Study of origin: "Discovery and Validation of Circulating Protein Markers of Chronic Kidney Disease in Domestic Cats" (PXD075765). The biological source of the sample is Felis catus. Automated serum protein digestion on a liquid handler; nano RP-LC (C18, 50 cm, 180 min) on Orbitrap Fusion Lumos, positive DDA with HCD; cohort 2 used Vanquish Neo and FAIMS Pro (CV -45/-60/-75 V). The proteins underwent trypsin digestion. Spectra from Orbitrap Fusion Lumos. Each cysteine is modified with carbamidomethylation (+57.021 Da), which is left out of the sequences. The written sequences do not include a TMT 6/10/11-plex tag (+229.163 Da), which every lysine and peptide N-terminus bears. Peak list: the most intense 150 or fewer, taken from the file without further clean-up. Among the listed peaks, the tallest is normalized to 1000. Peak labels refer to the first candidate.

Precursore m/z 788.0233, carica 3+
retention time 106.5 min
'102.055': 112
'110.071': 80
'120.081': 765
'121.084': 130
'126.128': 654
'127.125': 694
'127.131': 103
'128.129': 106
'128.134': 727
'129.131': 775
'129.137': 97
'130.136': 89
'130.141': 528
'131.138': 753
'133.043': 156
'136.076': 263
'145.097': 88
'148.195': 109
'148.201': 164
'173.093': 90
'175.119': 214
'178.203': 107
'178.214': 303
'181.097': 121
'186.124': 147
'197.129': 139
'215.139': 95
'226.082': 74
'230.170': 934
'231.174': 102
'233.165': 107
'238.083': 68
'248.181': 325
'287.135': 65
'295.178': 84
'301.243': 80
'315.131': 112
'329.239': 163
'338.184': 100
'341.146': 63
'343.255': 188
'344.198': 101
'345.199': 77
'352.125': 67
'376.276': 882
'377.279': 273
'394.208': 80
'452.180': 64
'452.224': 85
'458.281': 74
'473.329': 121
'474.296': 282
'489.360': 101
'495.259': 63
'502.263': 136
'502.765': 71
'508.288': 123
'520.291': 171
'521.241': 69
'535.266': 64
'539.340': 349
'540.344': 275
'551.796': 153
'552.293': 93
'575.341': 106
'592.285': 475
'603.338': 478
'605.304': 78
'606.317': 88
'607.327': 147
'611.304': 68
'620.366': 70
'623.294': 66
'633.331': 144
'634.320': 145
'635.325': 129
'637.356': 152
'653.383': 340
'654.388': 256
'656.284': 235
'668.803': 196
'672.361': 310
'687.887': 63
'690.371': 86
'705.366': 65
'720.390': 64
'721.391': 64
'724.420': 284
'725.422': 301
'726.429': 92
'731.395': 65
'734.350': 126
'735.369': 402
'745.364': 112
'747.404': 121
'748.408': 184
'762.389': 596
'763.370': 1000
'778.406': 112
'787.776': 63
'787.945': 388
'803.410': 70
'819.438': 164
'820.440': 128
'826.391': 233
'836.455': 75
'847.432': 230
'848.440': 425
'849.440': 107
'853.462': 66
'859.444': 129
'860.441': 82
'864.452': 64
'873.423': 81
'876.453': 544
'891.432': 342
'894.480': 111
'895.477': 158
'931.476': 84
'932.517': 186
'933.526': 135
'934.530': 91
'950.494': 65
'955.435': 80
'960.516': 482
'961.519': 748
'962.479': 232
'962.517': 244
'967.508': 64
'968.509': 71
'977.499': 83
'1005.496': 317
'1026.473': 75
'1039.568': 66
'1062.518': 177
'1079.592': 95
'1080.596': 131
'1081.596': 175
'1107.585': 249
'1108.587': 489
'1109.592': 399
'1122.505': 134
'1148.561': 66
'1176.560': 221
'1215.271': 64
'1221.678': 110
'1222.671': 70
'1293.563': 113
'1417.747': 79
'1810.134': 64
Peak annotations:
imm. E 102.055
tag reporter 126.128
tag reporter 127.125
tag reporter 127.131
tag reporter 128.129
tag reporter 128.134
tag reporter 129.131
tag reporter 129.137
tag reporter 130.136
tag reporter 130.141
tag reporter 131.138
imm. C(cam) 133.043
imm. Y 136.076
y1 175.119
tag ion 230.170
tag ion 13C 231.174
y2 338.184
b1 343.255
y3 452.224
b2 474.296
y4-CH4SO 535.266
a3 575.341
y5-CH4SO 592.285
b3 603.338
y5 656.284
y6-CH4SO 705.366
a4 735.369
b4-H2O 745.364
y7-CH4SO 762.389
b4 763.370
y7 826.391
b5 876.453
y8-CH4SO 891.432
y8 955.435
a6 977.499
b6 1005.496
y9 1026.473
b7 1062.518
y10-CH4SO 1122.505
a8 1148.561
b8 1176.560
y12-CH4SO 1293.563
Candidate: LMECLEGNCAEGLGM(ox)NYR (99%)
Mods: oxidation on M15 | Calculated mass: 2361.0424 Da | Error: +2.4 ppm | Bond coverage: 15 of 17 | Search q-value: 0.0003 | Measured neutral mass: 2361.048 Da